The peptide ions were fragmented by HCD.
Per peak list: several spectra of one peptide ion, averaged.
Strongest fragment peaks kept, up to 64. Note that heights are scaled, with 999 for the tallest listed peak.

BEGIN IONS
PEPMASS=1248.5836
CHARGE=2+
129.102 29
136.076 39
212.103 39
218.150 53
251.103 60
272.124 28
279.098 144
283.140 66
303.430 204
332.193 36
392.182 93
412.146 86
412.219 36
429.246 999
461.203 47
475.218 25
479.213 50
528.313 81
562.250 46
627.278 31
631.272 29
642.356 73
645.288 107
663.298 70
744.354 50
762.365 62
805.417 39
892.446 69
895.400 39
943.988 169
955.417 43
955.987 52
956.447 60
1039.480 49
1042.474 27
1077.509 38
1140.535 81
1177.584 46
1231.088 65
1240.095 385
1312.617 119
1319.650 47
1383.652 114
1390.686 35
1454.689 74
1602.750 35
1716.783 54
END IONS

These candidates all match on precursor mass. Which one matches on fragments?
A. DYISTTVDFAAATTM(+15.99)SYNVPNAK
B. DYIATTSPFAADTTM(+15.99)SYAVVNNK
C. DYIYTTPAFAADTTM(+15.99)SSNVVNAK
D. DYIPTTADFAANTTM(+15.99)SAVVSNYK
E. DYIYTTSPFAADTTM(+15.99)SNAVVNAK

Candidate A: DYISTTVDFAAATTM(+15.99)SYNVPNAK.

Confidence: almost certain
Explained peaks: [(218.150, "y(2)"), (332.193, "y(3)"), (429.246, "y(4)"), (528.313, "y(5)"), (642.356, "y(6)"), (805.417, "y(7)"), (892.446, "y(8)"), (1039.480, "y(9)"), (1140.535, "y(10)"), (1312.617, "y(12)"), (1383.652, "y(13)"), (1454.689, "y(14)"), (1716.783, "y(16)"), (279.098, "b(2)"), (392.182, "b(3)"), (479.213, "b(4)"), (895.400, "b(8)"), (1042.474, "b(9)"), (129.102, "y(1)-H2O"), (412.219, "y(4)-NH3"), (1177.584, "y(11)-CH4SO"), (1319.650, "y(13)-CH4SO"), (1390.686, "y(14)-CH4SO"), (461.203, "b(4)-H2O"), (562.250, "b(5)-H2O"), (663.298, "b(6)-H2O"), (762.365, "b(7)-H2O"), (251.103, "a(2)"), (212.103, "internal PN"), (283.140, "internal PNA"), (136.076, "Imm-Y")]